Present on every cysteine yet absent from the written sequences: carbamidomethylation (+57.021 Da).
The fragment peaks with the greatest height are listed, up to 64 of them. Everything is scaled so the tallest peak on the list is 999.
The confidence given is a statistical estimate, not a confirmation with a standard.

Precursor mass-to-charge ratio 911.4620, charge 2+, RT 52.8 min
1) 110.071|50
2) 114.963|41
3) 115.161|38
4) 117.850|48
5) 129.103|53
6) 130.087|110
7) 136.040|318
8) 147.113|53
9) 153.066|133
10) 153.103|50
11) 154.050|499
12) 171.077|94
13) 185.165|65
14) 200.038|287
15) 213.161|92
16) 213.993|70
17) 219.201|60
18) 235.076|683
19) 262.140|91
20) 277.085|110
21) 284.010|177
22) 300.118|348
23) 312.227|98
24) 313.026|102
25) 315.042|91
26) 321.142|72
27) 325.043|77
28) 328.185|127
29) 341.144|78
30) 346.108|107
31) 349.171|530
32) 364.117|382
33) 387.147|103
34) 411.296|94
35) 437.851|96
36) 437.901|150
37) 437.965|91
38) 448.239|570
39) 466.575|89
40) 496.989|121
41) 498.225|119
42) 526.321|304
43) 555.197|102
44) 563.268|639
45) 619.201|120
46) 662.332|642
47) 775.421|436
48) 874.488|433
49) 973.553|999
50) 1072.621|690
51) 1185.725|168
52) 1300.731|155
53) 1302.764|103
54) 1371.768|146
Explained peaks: [(973.553, "y9"), (1072.621, "y10"), (235.076, "b2"), (662.332, "y6"), (563.268, "y5"), (448.239, "y4"), (349.171, "y3"), (775.421, "y7"), (874.488, "y8"), (364.117, "b3"), (300.118, "b3-CH4SO"), (1185.725, "y11"), (1300.731, "y12"), (1371.768, "y13"), (328.185, "internal-DLV"), (619.201, "b6-H2O"), (130.087, "y1-NH3"), (277.085, "internal-M(+15.99)E"), (346.108, "b3-H2O"), (312.227, "internal-LVV"), (411.296, "internal-LVVV"), (171.077, "b2-CH4SO"), (213.161, "internal-LV"), (262.140, "y2"), (185.165, "internal-LV-CO"), (147.113, "y1"), (129.103, "y1-H2O")]
Shortlist: {"SM(+15.99)ESADLVVVLVDVSDK": 0.99}
Mods: oxidation on M2; Precursor mass error: +0.9 ppm; Matched intensity: 70%; Cleavages seen: 15 of 16; From protein: GTPase Era, mitochondrial (ERAL1, O75616); Organism: Homo sapiens; Residues whose order the peaks leave open: S1-M2

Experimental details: The biological material was derived from Homo sapiens. The peptides come from proteins digested with trypsin. Dissociation method: HCD.